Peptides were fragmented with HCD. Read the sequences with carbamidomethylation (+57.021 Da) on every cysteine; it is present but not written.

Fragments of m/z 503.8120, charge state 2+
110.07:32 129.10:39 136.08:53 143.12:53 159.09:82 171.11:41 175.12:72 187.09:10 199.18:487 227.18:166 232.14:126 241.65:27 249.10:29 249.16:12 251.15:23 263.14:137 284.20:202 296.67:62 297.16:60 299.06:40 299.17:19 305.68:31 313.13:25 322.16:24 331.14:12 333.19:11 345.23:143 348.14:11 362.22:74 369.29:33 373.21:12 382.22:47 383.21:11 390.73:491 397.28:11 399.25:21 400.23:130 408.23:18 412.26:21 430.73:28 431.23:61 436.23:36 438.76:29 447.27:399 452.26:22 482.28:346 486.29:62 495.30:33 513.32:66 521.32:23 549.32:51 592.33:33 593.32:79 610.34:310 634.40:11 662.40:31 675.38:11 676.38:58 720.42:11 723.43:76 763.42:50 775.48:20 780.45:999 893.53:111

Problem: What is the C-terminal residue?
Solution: R, that is, arginine.

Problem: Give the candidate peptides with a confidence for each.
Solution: LLGLQHLGR (prob. 99%)

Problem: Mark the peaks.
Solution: 110.07 [imm(H)] | 143.12 [internal-LG-CO] | 171.11 [internal-LG] | 175.12 [y1] | 199.18 [a2] | 227.18 [b2] | 232.14 [y2] | 241.65 [y4^2] | 251.15 [internal-HL] | 284.20 [b3] | 297.16 [y5-NH3^2] | 299.17 [internal-GLQ] | 305.68 [y5^2] | 345.23 [y3] | 362.22 [y6^2] | 369.29 [a4] | 382.22 [y7-NH3^2] | 390.73 [y7^2] | 397.28 [b4] | 412.26 [internal-LGLQ] | 436.23 [internal-GLQH] | 438.76 [y8-NH3^2] | 447.27 [y8^2] | 482.28 [y4] | 495.30 [parent-NH3^2] | 593.32 [y5-NH3] | 610.34 [y5] | 634.40 [a6] | 662.40 [b6] | 723.43 [y6] | 763.42 [y7-NH3] | 775.48 [b7] | 780.45 [y7] | 893.53 [y8]
Likely also present: GSWYLPAGR [z=2] - 331.14 [b3] | 400.23 [y4] | 513.32 [y5] | 676.38 [y6]